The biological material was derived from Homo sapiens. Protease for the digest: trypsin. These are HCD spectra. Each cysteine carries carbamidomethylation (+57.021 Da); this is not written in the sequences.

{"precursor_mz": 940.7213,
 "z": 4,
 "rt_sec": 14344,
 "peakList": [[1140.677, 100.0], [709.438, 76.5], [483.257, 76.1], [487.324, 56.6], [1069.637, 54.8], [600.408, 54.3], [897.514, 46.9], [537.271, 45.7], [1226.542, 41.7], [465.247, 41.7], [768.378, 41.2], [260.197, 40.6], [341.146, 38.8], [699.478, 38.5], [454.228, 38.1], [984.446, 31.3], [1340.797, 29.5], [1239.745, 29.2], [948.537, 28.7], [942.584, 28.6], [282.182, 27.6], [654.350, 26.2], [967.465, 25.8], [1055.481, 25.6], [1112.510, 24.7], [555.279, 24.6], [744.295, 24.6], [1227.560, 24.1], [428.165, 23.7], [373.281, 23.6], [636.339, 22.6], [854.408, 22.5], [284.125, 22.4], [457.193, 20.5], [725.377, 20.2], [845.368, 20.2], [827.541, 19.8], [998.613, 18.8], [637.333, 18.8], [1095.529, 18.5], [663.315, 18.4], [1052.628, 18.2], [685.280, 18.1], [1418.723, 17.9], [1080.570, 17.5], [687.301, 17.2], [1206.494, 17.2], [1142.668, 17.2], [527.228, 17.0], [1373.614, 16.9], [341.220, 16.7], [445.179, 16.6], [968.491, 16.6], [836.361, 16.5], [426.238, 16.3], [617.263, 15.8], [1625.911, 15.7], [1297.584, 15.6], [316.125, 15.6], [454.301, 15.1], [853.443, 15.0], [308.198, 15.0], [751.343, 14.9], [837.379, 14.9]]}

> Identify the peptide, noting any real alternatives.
{"APISNPGMSEAGNFGGNSFMPAN[Deamidated]GLTVAQNQVLNLIK": 0.95}

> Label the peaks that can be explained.
- 260.20: y2+
- 282.18: b3+
- 284.13: PAN[Deamidated] internal
- 316.13: GGNS internal
- 341.15: PAN[Deamidated]G internal
- 341.22: QVL internal
- 373.28: y3+
- 454.23: PAN[Deamidated]GL internal
- 454.30: LNLI internal
- 465.25: b5-H2O+
- 483.26: b5+
- 487.32: y4+
- 555.28: PAN[Deamidated]GLT internal
- 600.41: y5+
- 637.33: b7+
- 699.48: y6+
- 751.34: b8-NH3+
- 768.38: b8+
- 827.54: y7+
- 897.51: y17++
- 984.45: b10+
- 1052.63: y9-NH3+
- 1055.48: b11+
- 1069.64: y9+
- 1112.51: b12+
- 1140.68: y10+
- 1226.54: b13+
- 1239.75: y11+
- 1340.80: y12+
- 1373.61: b14+
- 1625.91: y15+

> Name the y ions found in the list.
y2, y3, y4, y5, y6, y7, y9, y10, y11, y12, y15 and y17.

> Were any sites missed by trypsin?
No site was missed.

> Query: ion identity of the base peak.
Identity of m/z 1140.677: y10+ - the last 10 residues (AQNQVLNLIK), charge 1+.

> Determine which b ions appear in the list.
b3, b5, b7, b8, b10, b11, b12, b13 and b14.